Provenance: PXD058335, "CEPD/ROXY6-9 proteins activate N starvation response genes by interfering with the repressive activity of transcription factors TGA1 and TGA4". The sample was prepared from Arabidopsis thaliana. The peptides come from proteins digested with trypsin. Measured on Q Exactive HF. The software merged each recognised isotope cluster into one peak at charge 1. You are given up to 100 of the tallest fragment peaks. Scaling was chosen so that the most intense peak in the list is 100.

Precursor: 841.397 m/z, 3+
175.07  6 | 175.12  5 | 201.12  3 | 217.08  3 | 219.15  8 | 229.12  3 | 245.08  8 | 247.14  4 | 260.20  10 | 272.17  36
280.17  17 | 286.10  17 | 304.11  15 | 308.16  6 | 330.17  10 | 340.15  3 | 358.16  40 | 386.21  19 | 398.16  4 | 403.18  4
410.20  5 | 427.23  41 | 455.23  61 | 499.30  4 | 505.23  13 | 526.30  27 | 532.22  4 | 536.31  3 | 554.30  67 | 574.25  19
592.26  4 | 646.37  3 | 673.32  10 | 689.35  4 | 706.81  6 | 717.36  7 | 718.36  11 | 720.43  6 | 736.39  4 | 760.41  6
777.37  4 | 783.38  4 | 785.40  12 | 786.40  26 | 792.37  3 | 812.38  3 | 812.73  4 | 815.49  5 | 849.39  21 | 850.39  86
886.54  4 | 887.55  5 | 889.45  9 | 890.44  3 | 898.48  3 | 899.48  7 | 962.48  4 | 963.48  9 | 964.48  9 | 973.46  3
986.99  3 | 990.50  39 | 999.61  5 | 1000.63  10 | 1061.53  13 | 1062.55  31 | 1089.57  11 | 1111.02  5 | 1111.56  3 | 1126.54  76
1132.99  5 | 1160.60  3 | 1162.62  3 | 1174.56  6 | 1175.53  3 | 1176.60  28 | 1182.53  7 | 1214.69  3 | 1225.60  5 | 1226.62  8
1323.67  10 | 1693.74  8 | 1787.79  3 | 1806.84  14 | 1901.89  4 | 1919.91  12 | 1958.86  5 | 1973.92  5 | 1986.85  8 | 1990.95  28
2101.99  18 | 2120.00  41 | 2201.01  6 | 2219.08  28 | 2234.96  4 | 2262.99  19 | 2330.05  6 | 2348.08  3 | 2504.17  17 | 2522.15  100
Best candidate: SSEVEALISEITDSSSIAEFELK with a potassium ion in place of a proton (+37.956 Da); the site is not settled
P(correct): 0.90
Observed mass: 2521.169 Da
Marked peaks: 2120.00 y19 | 358.16 internal EVE | 1990.95 y18 | 2219.08 y20 | 2262.99 b21 | 2101.99 y19-H2O | 286.10 b3-H2O | 304.11 b3 | 1806.84 y16 | 1919.91 y17 | 718.36 y6-H2O | 330.17 internal ITD | 260.20 y2 | 1986.85 b19 | 1693.74 y15 | 175.07 b2 | 1174.56 y21 2+ | 1973.92 y18-NH3 | 1225.60 y11 | 736.39 y6 | 1901.89 y17-H2O | 403.18 b4 | 783.38 y21 3+ | 532.22 b5 | 986.99 y18-H2O 2+ | 536.31 y4 | 340.15 internal EVE-H2O | 2348.08 y21